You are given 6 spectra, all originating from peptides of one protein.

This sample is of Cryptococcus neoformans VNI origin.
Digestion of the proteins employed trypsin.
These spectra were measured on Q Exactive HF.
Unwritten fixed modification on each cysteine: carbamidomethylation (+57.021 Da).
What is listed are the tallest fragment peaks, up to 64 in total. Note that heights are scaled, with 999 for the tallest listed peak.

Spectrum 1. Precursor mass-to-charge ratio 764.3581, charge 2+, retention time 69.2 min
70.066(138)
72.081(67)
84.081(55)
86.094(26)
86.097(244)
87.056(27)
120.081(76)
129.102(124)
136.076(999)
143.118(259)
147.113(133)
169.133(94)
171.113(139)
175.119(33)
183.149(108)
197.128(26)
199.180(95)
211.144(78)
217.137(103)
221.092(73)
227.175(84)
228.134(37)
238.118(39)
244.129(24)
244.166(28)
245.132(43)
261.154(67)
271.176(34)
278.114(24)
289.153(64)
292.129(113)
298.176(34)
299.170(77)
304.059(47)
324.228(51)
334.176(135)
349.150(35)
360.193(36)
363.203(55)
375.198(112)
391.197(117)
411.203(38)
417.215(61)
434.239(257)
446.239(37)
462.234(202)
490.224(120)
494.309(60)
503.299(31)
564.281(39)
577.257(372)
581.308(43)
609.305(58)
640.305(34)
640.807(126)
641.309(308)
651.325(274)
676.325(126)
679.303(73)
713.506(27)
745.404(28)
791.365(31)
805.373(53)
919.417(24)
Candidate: GLYGAFNEVSDNNK, probability 0.99
Fragment ions: 72.081 Imm-V, 84.081 Imm-K-NH3, 86.097 Imm-L/I, 87.056 Imm-N, 120.081 Imm-F, 129.102 y1-H2O, 136.076 Imm-Y, 143.118 a2, 147.113 y1, 171.113 b2, 221.092 internal-YG, 244.129 y2-NH3, 261.154 y2, 292.129 internal-YGA, 334.176 b3, 363.203 a4, 375.198 y3, 391.197 b4, 434.239 a5, 462.234 b5, 490.224 y4, 577.257 y5, 581.308 a6, 609.305 b6, 676.325 y6, 679.303 y12++, 805.373 y7, 919.417 y8

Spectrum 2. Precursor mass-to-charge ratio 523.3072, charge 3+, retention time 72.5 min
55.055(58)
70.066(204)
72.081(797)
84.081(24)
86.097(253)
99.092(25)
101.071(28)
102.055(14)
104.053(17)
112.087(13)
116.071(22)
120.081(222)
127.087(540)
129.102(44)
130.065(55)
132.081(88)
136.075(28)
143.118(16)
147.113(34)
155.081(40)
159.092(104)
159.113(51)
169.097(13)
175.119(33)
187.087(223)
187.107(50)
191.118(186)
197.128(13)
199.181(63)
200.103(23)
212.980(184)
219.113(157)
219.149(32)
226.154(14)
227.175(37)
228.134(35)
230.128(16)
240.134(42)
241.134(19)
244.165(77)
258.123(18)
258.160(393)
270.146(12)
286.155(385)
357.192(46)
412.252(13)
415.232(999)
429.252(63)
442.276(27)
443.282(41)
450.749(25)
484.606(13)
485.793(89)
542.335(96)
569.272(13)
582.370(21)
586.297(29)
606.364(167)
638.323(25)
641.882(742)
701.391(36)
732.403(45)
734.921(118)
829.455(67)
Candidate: VWAQLIRPATAVSR, probability 0.99
Fragment ions: 70.066 Imm-P, 72.081 Imm-V, 86.097 Imm-L/I, 101.071 Imm-Q, 112.087 Imm-R-NH3, 159.092 Imm-W, 159.113 internal-VS-CO, 169.097 internal-PA, 175.119 y1, 187.107 internal-VS, 199.181 internal-LI-CO, 200.103 internal-AQ, 227.175 internal-LI, 230.128 internal-WA-CO, 258.123 internal-WA, 258.160 a2, 270.146 internal-PAT, 286.155 b2, 357.192 b3, 415.232 y4-NH3, 429.252 y8++, 485.793 y9++, 542.335 y10++, 606.364 y11++, 641.882 y12++, 701.391 y7, 734.921 y13++

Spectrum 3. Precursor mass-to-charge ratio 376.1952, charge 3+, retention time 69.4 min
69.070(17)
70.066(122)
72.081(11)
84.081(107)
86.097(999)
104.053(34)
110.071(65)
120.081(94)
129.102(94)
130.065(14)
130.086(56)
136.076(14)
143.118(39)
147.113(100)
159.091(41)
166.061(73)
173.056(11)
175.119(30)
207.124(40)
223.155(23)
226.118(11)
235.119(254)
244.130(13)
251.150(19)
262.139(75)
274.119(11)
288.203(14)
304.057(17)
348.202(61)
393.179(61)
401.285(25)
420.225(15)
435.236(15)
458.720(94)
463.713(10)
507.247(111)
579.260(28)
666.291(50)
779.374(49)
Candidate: LPHISWMDK, probability 0.99
Fragment ions: 70.066 Imm-P, 84.081 Imm-K-NH3, 86.097 Imm-L/I, 104.053 Imm-M, 110.071 Imm-H, 129.102 y1-H2O, 130.086 y1-NH3, 147.113 y1, 159.091 Imm-W, 207.124 internal-PH-CO, 223.155 internal-HI-CO, 235.119 internal-PH, 244.130 y2-H2O, 251.150 internal-HI, 262.139 y2, 274.119 internal-SW, 348.202 b3, 393.179 y3, 435.236 internal-PHIS, 458.720 y7++, 507.247 y8++, 579.260 y4, 666.291 y5, 779.374 y6

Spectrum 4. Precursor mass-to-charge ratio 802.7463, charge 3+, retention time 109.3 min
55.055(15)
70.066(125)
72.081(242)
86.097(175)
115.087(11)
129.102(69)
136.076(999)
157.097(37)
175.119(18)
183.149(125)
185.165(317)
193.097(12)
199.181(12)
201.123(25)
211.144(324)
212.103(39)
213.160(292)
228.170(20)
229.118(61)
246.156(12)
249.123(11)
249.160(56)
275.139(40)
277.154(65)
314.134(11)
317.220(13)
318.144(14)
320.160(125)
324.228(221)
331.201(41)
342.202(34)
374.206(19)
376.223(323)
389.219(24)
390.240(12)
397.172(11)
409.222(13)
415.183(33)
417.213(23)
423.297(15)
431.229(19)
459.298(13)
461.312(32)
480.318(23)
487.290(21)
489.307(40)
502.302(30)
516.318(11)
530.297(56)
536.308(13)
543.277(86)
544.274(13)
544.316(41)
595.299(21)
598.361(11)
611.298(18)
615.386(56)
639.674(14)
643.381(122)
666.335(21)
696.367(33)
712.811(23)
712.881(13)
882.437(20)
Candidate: VGYPLLPDTTKPESLEAWYAR, probability 0.99
Fragment ions: 70.066 Imm-P, 72.081 Imm-V, 86.097 Imm-L/I, 129.102 a2, 136.076 Imm-Y, 157.097 b2, 175.119 y1, 183.149 internal-PL-CO, 201.123 internal-SL, 211.144 internal-PL, 246.156 y2, 314.134 internal-PDT, 318.144 internal-GYP, 320.160 b3, 324.228 internal-PLL, 374.206 internal-YPL, 389.219 a4, 409.222 y3, 415.183 internal-PDTT, 417.213 b4, 431.229 internal-GYPL, 487.290 internal-YPLL, 502.302 a5, 530.297 b5, 536.308 internal-PLLPD, 543.277 internal-PDTTK, 595.299 y4, 611.298 y10++, 615.386 a6, 643.381 b6, 666.335 y5, 696.367 y18+++, 882.437 y15++

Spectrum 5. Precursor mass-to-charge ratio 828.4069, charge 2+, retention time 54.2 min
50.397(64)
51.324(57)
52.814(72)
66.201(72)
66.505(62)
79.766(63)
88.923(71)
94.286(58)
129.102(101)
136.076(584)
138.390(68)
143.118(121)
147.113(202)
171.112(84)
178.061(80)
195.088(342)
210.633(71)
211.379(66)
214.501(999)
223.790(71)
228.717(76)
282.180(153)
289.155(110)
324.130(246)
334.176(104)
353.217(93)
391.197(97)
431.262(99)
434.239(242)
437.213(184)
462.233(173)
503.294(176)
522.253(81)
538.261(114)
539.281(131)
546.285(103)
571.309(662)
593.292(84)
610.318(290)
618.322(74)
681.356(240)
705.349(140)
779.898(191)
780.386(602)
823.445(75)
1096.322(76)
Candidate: GLYGAFNEVSDNNKK, probability 0.99
Fragment ions: 129.102 y1-H2O, 136.076 Imm-Y, 143.118 a2, 147.113 y1, 171.112 b2, 334.176 b3, 391.197 b4, 434.239 a5, 462.233 b5, 503.294 y4, 618.322 y5, 705.349 y6

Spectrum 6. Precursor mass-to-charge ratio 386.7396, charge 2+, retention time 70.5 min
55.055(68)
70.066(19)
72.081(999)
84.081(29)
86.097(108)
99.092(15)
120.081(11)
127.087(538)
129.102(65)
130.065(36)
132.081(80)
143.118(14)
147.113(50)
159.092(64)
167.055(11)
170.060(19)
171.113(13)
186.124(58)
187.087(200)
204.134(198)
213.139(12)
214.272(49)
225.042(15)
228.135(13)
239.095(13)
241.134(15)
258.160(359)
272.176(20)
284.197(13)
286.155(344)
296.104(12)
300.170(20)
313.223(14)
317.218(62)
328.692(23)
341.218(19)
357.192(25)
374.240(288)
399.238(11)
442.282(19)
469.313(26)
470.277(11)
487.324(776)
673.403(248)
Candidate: VWLGLGK, probability 0.99
Fragment ions: 72.081 Imm-V, 84.081 Imm-K-NH3, 86.097 Imm-L/I, 129.102 y1-H2O, 143.118 internal-LG-CO, 147.113 y1, 159.092 Imm-W, 171.113 internal-LG, 186.124 y2-H2O, 204.134 y2, 228.135 internal-GLG, 258.160 a2, 272.176 internal-WL-CO, 284.197 internal-LGL, 286.155 b2, 300.170 internal-WL, 317.218 y3, 328.692 y6-NH3++, 341.218 internal-LGLG, 357.192 internal-WLG, 374.240 y4, 399.238 b3, 470.277 internal-WLGL, 487.324 y5, 673.403 y6

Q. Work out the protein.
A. Endothelin-converting enzyme (CNAG_03935, J9VP38).

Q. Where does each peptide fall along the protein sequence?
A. GLYGAFNEVSDNNK (160-173), GLYGAFNEVSDNNKK (160-174), LPHISWMDK (618-626), VGYPLLPDTTKPESLEAWYAR (643-663), VWLGLGK (686-692), VWAQLIRPATAVSR (858-871).

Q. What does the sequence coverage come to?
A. Out of 917 residues, 66; that is 7%.